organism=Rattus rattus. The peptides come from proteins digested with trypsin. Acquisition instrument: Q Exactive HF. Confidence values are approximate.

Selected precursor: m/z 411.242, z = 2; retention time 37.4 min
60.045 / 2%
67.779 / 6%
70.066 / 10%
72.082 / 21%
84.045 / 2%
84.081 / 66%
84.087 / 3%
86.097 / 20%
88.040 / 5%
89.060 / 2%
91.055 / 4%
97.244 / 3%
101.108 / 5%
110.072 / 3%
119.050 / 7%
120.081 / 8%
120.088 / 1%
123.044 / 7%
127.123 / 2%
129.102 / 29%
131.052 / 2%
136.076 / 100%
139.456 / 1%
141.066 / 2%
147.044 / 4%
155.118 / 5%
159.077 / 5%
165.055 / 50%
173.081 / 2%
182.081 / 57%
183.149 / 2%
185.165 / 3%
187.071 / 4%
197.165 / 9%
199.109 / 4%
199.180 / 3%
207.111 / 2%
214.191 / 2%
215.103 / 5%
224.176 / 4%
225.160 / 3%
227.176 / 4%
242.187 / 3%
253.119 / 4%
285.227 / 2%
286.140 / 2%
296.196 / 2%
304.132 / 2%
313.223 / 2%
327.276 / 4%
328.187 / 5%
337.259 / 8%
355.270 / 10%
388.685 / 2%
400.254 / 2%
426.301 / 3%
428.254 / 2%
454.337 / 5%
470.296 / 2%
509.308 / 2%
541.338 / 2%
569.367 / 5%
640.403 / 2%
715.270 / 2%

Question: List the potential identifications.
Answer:
1) KLIVDAY 95%

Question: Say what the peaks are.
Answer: [(72.08, "immonium V"), (84.08, "immonium K-NH3"), (86.10, "immonium L/I"), (88.04, "immonium D"), (101.11, "a1"), (136.08, "immonium Y"), (159.08, "DA-CO internal"), (182.08, "y1"), (187.07, "DA internal"), (199.18, "LI-CO internal"), (214.19, "a2"), (215.10, "VD internal"), (224.18, "b2-H2O"), (225.16, "b2-NH3"), (227.18, "LI internal"), (242.19, "b2"), (253.12, "y2"), (286.14, "VDA internal"), (327.28, "a3"), (328.19, "IVD internal"), (337.26, "b3-H2O"), (355.27, "b3"), (454.34, "b4"), (569.37, "b5"), (640.40, "b6")]

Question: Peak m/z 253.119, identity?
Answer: m/z 253.119 corresponds to y2, i.e. the last 2 residues (AY), charge 1+.

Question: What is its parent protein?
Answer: Dentin matrix acidic phosphoprotein 1 (Dmp1, P98193, Rattus norvegicus), residues 466 to 472.

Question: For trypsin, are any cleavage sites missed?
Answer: 1 missed, following K1.

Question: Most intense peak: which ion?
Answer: m/z 136.076 is assigned as immonium Y, that is, the immonium ion of tyrosine.